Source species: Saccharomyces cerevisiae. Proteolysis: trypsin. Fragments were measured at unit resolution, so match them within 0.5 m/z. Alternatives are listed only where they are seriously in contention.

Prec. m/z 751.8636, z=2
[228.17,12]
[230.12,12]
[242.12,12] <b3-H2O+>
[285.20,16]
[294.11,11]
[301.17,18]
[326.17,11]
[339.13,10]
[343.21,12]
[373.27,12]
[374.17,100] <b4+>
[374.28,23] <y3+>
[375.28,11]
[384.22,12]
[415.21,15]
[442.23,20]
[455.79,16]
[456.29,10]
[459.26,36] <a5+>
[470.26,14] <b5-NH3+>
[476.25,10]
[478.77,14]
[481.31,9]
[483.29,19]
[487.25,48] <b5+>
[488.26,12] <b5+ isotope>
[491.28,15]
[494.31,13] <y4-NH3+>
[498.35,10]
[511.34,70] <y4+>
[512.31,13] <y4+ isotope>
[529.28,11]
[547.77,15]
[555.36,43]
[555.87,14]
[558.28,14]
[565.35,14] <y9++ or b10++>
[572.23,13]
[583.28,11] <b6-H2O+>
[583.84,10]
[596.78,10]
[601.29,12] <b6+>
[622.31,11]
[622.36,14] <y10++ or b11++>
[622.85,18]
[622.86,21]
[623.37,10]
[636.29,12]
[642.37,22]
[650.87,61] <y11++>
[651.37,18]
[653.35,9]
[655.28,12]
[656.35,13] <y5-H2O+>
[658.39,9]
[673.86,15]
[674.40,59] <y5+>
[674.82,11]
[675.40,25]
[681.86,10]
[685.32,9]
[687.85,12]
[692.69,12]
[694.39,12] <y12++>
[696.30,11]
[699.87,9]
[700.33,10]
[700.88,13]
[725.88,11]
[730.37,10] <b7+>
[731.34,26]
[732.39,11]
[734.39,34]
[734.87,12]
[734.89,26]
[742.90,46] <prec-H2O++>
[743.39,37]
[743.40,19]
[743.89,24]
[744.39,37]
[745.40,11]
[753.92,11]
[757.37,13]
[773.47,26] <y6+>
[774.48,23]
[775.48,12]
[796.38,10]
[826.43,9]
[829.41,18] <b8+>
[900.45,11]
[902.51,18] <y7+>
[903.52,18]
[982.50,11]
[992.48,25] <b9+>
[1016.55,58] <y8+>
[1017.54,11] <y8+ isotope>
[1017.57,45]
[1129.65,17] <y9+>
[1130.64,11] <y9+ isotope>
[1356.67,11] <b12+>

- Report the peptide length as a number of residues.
  Peptide length = 13 residues.

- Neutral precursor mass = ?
  M = (m/z − 1.00728) × 2 = 1501.713 Da.

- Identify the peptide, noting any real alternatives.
  DSGNINEVYHNLK (confidence 0.99)

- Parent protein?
  Ectonucleotide pyrophosphatase/phosphodiesterase 1 (NPP1, P25353), residues 459 to 471.

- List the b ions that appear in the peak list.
  b4, b5, b6, b7, b8, b9 and b12.

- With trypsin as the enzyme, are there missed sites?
  Zero missed sites.